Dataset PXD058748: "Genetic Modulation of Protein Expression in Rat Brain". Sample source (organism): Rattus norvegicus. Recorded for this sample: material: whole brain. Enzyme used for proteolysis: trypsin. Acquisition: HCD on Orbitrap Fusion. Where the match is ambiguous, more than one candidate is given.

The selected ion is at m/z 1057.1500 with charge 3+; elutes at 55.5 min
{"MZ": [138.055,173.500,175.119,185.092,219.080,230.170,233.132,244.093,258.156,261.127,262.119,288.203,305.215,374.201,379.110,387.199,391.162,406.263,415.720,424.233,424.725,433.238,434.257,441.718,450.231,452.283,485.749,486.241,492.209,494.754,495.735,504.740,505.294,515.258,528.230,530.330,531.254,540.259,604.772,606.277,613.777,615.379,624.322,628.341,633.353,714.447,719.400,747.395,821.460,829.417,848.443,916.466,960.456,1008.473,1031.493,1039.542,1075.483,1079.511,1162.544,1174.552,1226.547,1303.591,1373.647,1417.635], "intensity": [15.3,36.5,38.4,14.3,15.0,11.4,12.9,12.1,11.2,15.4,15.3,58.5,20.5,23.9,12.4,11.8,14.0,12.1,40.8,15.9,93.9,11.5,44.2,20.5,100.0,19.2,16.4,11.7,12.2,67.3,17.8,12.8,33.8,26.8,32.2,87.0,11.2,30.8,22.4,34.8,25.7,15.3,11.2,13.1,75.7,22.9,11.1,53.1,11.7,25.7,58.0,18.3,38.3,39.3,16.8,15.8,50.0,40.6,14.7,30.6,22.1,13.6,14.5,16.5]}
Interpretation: (+304.21)-EAQNTC(+57.02)AM(+15.99)LTTFNEVDM(+15.99)SNIQEMR (70%) or (+304.21)-EAQNTC(+57.02)AM(+15.99)LTTFNEVDMSNIQEM(+15.99)R (20%)
Positional isomers that this scan does not fully resolve.
Neutral mass: 3168.428 Da
Fragment assignments for the first candidate: 175.119 (y(1)); 305.215 (cleaved tag); 379.110 (internal-C(+57.02)AM(+15.99)); 391.162 (internal-FNE); 406.263 (a(1)); 434.257 (b(1)); 492.209 (internal-TFNE); 505.294 (b(2)); 633.353 (b(3)); 719.400 (a(4)); 747.395 (b(4)); 848.443 (b(5)); 960.456 (y(8)-CH4SO); 1008.473 (b(6)); 1075.483 (y(9)-CH4SO); 1079.511 (b(7)); 1162.544 (b(8)-CH4SO); 1174.552 (y(10)-CH4SO); 1226.547 (b(8)); 1303.591 (y(11)-CH4SO); 1417.635 (y(12)-CH4SO)